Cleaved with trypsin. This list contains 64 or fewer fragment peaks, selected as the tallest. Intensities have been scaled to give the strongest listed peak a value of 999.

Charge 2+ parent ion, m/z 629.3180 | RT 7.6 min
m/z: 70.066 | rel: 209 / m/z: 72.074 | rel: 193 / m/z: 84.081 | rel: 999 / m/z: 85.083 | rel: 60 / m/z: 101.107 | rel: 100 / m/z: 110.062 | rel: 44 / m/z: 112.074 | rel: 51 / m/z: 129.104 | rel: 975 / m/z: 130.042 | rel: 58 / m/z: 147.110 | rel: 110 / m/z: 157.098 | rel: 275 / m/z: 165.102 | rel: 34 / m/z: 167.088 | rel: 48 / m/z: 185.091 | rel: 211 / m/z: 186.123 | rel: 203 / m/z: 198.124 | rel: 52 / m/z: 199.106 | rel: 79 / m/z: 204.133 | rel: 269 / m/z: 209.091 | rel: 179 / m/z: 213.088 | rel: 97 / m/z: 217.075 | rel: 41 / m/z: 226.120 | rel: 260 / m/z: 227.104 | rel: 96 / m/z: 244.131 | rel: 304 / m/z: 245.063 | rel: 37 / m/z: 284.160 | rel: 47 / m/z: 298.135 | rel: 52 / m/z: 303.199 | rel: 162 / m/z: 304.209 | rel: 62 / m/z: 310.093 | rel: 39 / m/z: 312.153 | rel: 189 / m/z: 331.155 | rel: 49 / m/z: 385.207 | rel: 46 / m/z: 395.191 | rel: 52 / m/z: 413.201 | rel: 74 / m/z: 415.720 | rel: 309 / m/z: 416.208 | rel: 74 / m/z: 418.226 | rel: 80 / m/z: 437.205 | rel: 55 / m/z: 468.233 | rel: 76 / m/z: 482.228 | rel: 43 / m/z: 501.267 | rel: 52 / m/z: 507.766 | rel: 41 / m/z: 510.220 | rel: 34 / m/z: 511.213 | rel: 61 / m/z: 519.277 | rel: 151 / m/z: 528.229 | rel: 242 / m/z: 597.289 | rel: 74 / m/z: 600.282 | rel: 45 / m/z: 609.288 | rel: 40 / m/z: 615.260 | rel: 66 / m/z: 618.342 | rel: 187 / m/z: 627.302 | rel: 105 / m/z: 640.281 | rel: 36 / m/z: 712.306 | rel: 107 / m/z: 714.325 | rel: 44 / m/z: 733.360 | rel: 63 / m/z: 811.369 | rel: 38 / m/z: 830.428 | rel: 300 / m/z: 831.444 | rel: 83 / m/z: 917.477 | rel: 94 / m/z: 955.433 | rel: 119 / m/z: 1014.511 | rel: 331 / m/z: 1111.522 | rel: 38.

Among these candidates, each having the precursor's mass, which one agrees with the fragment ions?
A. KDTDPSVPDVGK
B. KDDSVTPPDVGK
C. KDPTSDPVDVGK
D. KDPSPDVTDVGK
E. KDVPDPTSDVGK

KDPSPDVTDVGK, labeled D. b and y ion matches: 9 for A, 9 for B, 10 for C, 16 for D and 9 for E.

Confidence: 99%
Explained peaks:
imm. P: 70.066
imm. K-NH3: 84.081
imm. K-NH3 isotope: 85.083
a1: 101.107
y1-H2O: 129.104
y1: 147.110
y2-H2O: 186.123
y2: 204.133
b2-H2O: 226.120
b2-NH3: 227.104
b2: 244.131
y3: 303.199
int. PDV: 312.153
int. PDVT: 413.201
y8++: 415.720
y4: 418.226
y5-H2O: 501.267
y10++: 507.766
y5: 519.277
int. PDVTD: 528.229
int. PSPDVT: 597.289
y6: 618.342
int. PDVTDV: 627.302
b6: 640.281
y7: 733.360
y8: 830.428
y8 isotope: 831.444
y9: 917.477
b9: 955.433
y10: 1014.511
b11: 1111.522